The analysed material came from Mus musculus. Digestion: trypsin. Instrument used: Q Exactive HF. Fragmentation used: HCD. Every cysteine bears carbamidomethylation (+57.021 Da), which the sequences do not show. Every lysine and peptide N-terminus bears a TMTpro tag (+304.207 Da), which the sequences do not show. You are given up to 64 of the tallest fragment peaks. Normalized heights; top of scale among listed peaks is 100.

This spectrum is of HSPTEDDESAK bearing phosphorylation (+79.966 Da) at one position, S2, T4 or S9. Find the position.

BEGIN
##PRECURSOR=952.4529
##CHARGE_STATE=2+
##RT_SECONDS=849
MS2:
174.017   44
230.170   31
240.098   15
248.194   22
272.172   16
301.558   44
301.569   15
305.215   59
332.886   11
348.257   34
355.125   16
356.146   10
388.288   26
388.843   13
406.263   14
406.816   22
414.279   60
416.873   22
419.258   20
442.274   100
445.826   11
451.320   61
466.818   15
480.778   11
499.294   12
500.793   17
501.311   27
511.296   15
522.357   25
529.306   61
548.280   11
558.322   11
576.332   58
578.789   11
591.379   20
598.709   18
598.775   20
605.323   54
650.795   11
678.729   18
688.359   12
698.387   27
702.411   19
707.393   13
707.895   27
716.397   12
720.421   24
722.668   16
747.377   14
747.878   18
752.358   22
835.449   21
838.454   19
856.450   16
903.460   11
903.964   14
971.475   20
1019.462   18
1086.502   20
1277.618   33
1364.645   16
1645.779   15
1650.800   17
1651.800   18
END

ion(s): b5 at 856.450, b6 at 971.475 and b7 at 1086.502 | fits: S9 | does not fit: T4. Ion(s) b2 at 529.306, b6 at 971.475 and b7 at 1086.502: match for S9, no match for S2. The modification is located at S9, i.e. HSPTEDDES[Phospho]AK.

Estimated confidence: 0.99
Fragment assignments: 451.32 y1 +K, 522.36 y2 +A, 442.27 b1 +H, 529.31 b2 +S, 856.45 b5 +PTE, 971.48 b6 +D, 1086.50 b7 +D, 591.38 y3-98, 720.42 y4-98, 835.45 y5-98, 1277.62 y9-98, 1364.65 y10-98, 511.30 b2-18, 414.28 a1, 501.31 a2, 903.46 parent-98^2, 305.22 tag ion, 903.96 parent-98^2 13C